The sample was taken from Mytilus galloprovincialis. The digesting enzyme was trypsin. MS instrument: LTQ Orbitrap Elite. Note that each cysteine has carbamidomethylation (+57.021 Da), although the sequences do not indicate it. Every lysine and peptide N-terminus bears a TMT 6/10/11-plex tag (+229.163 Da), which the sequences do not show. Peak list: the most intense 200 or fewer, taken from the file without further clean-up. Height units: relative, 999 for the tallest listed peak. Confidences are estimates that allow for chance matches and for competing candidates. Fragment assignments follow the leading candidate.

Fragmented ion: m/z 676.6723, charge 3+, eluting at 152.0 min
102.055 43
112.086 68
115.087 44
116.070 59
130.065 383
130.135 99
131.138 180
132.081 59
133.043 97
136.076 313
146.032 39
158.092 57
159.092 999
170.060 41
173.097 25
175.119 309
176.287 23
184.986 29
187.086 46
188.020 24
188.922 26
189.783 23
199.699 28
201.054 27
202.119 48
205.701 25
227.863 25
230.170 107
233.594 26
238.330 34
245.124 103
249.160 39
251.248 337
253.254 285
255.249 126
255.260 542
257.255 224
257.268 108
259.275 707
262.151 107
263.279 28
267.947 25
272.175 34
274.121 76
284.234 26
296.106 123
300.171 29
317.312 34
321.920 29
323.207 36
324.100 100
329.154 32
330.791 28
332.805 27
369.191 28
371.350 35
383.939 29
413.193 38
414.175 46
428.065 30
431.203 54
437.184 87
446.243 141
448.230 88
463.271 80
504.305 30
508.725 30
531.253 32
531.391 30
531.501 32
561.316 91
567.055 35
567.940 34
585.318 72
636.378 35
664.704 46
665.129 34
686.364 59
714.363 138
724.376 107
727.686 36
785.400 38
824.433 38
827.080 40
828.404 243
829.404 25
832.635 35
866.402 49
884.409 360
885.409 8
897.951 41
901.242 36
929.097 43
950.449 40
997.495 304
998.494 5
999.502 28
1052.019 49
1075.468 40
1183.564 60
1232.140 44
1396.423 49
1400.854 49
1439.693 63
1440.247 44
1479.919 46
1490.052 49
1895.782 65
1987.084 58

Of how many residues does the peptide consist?
Length: 13 residues.

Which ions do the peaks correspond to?
175.119	y1
262.151	y2
448.230	y3
561.316	y4
724.376	y5
884.409	y6
997.495	y7
1183.564	y8
446.243	b2
158.092	y1-NH3
245.124	y2-NH3
431.203	y3-NH3
866.402	y6-H2O
585.318	b3-NH3
714.363	b4-NH3
828.404	b5-NH3
437.184	LCY internal
102.055	E immonium
112.086	R-NH3 immonium
133.043	C(cam) immonium
136.076	Y immonium
159.092	W immonium
230.170	intact tag
130.135	reporter
131.138	reporter
829.404	b5-NH3 isotope
885.409	y6 isotope
998.494	y7 isotope

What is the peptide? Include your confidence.
TDRENWLCYIWSR
Estimated probability: 0.99
Not ruled out: none found

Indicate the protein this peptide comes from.
Metalloendopeptidase (MGAL_10B038792, A0A8B6CNH6), residues 353 to 365.

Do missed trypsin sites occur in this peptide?
Yes: after R3 (1 in all).

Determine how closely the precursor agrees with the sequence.
Since the calculated m/z is 676.6701, the error works out to +3.2 ppm.

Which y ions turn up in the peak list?
y1, y2, y3, y4, y5, y6, y7 and y8.